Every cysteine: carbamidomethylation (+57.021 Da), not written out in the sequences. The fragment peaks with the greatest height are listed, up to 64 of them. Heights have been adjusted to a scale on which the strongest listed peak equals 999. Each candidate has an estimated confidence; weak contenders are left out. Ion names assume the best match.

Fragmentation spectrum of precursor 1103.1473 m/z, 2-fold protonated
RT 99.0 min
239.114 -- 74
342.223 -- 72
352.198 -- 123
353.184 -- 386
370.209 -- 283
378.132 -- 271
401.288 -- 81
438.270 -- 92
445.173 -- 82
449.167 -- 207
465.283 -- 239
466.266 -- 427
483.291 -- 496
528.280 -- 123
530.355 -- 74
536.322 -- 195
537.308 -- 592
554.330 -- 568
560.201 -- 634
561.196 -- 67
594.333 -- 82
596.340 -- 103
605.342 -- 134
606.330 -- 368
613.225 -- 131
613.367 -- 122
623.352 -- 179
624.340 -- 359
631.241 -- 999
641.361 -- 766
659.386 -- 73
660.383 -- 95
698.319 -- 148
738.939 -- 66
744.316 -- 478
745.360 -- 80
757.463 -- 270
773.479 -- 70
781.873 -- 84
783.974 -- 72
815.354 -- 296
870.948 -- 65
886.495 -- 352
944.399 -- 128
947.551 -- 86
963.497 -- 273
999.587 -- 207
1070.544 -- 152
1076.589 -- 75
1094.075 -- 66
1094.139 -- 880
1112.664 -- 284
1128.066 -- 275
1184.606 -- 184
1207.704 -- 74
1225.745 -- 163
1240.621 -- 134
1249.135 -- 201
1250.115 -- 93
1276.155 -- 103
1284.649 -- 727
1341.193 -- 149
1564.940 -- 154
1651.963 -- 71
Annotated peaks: precursor-H2O²⁺ (1094.139) | b6 (641.361) | b5-NH3 (537.308) | b5 (554.330) | b4 (483.291) | b4-NH3 (466.266) | b3-NH3 (353.184) | b6-NH3 (624.340) | y7 (886.495) | y9 (1112.664) | b3 (370.209) | b9-NH3 (963.497) | y6 (757.463) | b4-H2O (465.283) | y8 (999.587) | b5-H2O (536.322) | b6-H2O (623.352) | y10 (1225.745) | y13 (1564.940) | b3-H2O (352.198) | y10²⁺ (613.367) | y3 (401.288) | b10-NH3 (1076.589) | b2-H2O (239.114) | y14 (1651.963)
Call: QQIIASPEIIIIEDLQILR, confident
Modifications: none
Chemical formula: C100H173N25O30
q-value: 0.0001
Residues the ladder does not order: Q1-I3, P7-I9, D14-Q16, I17-R19

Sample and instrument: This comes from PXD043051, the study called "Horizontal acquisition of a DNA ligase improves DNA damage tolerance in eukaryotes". The sample was obtained from Adineta vaga. Sample conditions: material: whole animal soluble protein extract. For digestion, trypsin was used. The mass spectrometer used for acquisition was timsTOF Pro.